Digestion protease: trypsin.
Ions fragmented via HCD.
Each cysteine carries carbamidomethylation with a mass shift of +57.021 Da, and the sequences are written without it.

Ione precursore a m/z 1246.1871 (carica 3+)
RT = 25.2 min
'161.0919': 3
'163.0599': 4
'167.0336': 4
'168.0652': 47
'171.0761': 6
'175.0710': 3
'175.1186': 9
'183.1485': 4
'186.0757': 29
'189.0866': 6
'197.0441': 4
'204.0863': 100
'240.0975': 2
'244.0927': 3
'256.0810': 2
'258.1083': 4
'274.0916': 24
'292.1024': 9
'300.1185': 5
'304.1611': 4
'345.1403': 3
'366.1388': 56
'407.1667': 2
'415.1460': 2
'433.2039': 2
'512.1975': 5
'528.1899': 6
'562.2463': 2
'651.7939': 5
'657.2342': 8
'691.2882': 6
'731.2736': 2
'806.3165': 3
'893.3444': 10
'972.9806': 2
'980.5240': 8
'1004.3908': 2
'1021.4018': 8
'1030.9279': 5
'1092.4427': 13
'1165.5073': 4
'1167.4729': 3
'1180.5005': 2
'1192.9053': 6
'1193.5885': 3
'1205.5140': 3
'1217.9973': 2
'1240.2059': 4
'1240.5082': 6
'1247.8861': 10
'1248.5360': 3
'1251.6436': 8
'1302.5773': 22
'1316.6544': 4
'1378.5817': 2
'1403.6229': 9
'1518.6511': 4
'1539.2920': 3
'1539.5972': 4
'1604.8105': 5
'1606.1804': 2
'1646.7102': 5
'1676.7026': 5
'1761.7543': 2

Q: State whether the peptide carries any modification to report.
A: No reportable modification.

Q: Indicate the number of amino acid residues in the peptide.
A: 36 residues.

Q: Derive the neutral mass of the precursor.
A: Computed: 3735.539 Da. Method: (m/z − 1.00728) × 3.

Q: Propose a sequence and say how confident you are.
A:
* TSSSSSSDSSTNLHSPNPSDDGADTPLAQSDEEEER (secure)

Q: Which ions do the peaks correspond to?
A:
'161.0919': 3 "a2"
'163.0599': 4 "unassigned"
'167.0336': 4 "unassigned"
'168.0652': 47 "unassigned"
'171.0761': 6 "b2-18"
'175.0710': 3 "unassigned"
'175.1186': 9 "y1"
'183.1485': 4 "unassigned"
'186.0757': 29 "unassigned"
'189.0866': 6 "b2"
'197.0441': 4 "unassigned"
'204.0863': 100 "unassigned"
'240.0975': 2 "unassigned"
'244.0927': 3 "internal DGA"
'256.0810': 2 "unassigned"
'258.1083': 4 "b3-18"
'274.0916': 24 "unassigned"
'292.1024': 9 "unassigned"
'300.1185': 5 "internal PSD"
'304.1611': 4 "y2"
'345.1403': 3 "b4-18"
'366.1388': 56 "unassigned"
'407.1667': 2 "unassigned"
'415.1460': 2 "internal PSDD"
'433.2039': 2 "y3"
'512.1975': 5 "unassigned"
'528.1899': 6 "unassigned"
'562.2463': 2 "y4"
'651.7939': 5 "y11^2"
'657.2342': 8 "unassigned"
'691.2882': 6 "y5"
'731.2736': 2 "unassigned"
'806.3165': 3 "y6"
'893.3444': 10 "y7"
'972.9806': 2 "unassigned"
'980.5240': 8 "unassigned"
'1004.3908': 2 "unassigned"
'1021.4018': 8 "y8"
'1030.9279': 5 "y19^2"
'1092.4427': 13 "y9"
'1165.5073': 4 "unassigned"
'1167.4729': 3 "b24^2"
'1180.5005': 2 "unassigned"
'1192.9053': 6 "unassigned"
'1193.5885': 3 "unassigned"
'1205.5140': 3 "unassigned"
'1217.9973': 2 "b25^2"
'1240.2059': 4 "unassigned"
'1240.5082': 6 "precursor-17^3"
'1247.8861': 10 "unassigned"
'1248.5360': 3 "unassigned"
'1251.6436': 8 "unassigned"
'1302.5773': 22 "y11"
'1316.6544': 4 "unassigned"
'1378.5817': 2 "b14"
'1403.6229': 9 "y12"
'1518.6511': 4 "y13"
'1539.2920': 3 "unassigned"
'1539.5972': 4 "unassigned"
'1604.8105': 5 "unassigned"
'1606.1804': 2 "unassigned"
'1646.7102': 5 "y15"
'1676.7026': 5 "b17"
'1761.7543': 2 "y16"

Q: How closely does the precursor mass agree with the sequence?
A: Error +0.5 ppm vs. calculated m/z 1246.1865.

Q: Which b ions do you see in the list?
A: b2, b14, b17, b24 and b25.

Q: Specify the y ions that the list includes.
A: y1, y2, y3, y4, y5, y6, y7, y8, y9, y11, y12, y13, y15, y16 and y19.